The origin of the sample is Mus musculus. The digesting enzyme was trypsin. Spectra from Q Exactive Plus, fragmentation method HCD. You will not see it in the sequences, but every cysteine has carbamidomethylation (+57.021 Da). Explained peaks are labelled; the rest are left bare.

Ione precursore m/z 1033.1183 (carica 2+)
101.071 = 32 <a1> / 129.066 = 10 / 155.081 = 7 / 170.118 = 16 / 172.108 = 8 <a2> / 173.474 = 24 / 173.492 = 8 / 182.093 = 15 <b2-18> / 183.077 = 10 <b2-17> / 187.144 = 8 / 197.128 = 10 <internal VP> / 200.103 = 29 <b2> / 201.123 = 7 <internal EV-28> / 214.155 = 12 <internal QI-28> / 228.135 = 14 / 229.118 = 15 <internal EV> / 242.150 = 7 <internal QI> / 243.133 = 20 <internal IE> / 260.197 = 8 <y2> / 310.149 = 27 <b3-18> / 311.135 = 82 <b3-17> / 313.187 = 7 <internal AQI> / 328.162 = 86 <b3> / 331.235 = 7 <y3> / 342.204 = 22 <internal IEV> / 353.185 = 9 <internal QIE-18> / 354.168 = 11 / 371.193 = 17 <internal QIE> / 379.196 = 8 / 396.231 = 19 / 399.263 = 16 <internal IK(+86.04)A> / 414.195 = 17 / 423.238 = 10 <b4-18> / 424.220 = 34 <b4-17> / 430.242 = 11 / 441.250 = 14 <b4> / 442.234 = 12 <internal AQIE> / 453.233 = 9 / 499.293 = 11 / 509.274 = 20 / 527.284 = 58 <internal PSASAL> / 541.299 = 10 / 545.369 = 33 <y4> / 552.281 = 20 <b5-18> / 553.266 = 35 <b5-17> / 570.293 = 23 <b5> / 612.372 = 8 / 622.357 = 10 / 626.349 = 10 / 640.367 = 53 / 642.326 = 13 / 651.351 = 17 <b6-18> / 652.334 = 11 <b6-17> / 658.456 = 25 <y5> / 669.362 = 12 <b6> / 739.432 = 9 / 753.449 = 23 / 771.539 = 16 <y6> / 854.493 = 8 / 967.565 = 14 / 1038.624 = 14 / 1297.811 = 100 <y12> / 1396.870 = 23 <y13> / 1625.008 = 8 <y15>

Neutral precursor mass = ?
Evaluating 2 × (m/z − 1.00728) gives 2064.222 Da.

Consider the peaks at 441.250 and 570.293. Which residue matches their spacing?
The peaks are 129.043 apart, matching glutamate (E) with residue mass 129.043.

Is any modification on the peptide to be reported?
Yes, it is modified: hydroxyisobutyrylation on K16.

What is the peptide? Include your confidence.
QAQIEVVPSASALIIK(+86.04)ALK - 90%

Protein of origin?
Large ribosomal subunit protein uL11 (Rpl12, P35979), residues 68 to 86.

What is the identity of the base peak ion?
mz=1297.811; ion=y12; description=the last 12 residues (PSASALIIKALK), charge 1+